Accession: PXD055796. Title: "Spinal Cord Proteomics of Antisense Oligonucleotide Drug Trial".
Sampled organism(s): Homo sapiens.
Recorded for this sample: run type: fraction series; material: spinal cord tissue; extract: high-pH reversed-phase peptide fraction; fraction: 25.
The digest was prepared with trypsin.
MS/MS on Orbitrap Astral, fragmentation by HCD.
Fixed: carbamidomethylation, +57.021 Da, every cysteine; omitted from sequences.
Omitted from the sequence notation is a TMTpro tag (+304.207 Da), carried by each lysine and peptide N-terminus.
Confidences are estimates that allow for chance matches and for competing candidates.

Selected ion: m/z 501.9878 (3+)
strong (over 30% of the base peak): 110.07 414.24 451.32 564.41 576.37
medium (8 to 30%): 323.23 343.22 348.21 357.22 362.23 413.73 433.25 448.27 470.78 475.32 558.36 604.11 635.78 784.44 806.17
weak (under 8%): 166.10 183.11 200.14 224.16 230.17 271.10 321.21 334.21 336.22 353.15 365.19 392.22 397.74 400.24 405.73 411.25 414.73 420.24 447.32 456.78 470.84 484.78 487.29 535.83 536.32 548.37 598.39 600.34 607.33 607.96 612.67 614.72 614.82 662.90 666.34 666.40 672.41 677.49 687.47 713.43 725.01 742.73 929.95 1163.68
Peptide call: GLTHNLLK
Probability correct: 99%
Alternative assignments: none found
Mods: only the fixed ones | Error: -0.9 ppm | Intensity explained: 63% | Bonds covered: 7 of 7 | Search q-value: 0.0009 | Stretches of unproven order: none
Annotated peaks: 451.32 y1+ | 564.41 y2+ | 677.49 y3+ | 362.23 b1+ | 475.32 b2+ | 576.37 b3+ | 713.43 b4+ | 357.22 b4++ | 414.24 b5++ | 470.78 b6++ | 558.36 b3-H2O+ | 348.21 b4-H2O++ | 447.32 a2+ | 548.37 a3+ | 353.15 int(THN) | 365.19 int(HNL) | 110.07 imm(H)